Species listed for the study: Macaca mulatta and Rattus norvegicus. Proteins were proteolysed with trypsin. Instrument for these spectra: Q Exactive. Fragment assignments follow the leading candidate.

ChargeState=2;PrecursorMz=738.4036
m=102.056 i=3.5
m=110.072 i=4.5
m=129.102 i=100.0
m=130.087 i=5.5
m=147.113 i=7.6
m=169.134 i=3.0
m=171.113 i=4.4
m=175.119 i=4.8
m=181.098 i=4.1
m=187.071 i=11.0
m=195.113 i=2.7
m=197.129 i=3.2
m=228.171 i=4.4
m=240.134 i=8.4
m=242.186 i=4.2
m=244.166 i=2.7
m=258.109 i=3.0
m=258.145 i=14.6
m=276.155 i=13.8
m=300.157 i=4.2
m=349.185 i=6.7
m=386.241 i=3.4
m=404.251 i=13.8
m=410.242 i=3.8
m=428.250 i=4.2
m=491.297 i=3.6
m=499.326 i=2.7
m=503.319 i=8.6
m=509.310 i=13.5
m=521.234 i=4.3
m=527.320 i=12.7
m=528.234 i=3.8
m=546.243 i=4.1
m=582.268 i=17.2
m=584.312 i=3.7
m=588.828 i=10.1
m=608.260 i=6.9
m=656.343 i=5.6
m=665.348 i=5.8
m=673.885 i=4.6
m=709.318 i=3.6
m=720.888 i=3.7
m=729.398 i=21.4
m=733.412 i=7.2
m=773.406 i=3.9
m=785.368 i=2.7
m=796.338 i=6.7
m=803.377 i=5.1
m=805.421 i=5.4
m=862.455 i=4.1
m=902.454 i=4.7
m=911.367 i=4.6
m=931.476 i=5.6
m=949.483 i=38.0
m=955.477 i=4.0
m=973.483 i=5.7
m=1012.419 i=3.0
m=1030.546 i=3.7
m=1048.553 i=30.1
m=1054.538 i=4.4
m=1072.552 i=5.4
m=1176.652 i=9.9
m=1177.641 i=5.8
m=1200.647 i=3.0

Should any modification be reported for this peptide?
None.

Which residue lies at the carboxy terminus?
Lysine, i.e. K.

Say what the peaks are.
mz,ion
102.056,a1
129.102,y1-H2O
130.087,y1-NH3
147.113,y1
171.113,int(GI)
187.071,b2
228.171,int(KV)
242.186,int(IK)
258.145,y2-H2O
276.155,y2
300.157,b3
386.241,y3-H2O
404.251,y3
410.242,b4-H2O
428.250,b4
499.326,a5
503.319,y4
509.310,b5-H2O
527.320,b5
588.828,y10++
656.343,b12-H2O++
665.348,b12++
673.885,y12++
729.398,prec-H2O++
733.412,y6
862.455,y7
931.476,y8-H2O
949.483,y8
955.477,b9-H2O
973.483,b9
1030.546,y9-H2O
1048.553,y9
1054.538,b10-H2O
1072.552,b10
1176.652,y10
1200.647,b11

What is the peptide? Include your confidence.
EGIKVSETEVKEK
Posterior probability: 99%
Probably mixed in: QEKPAEKPAETPVATSPTATDSTSGDSSR, charge 4, m/z 737.11; its peaks: y1 175.119, b2 258.109, y3 349.185, y5 521.234, y6 608.260, y9 911.367, y10 1012.419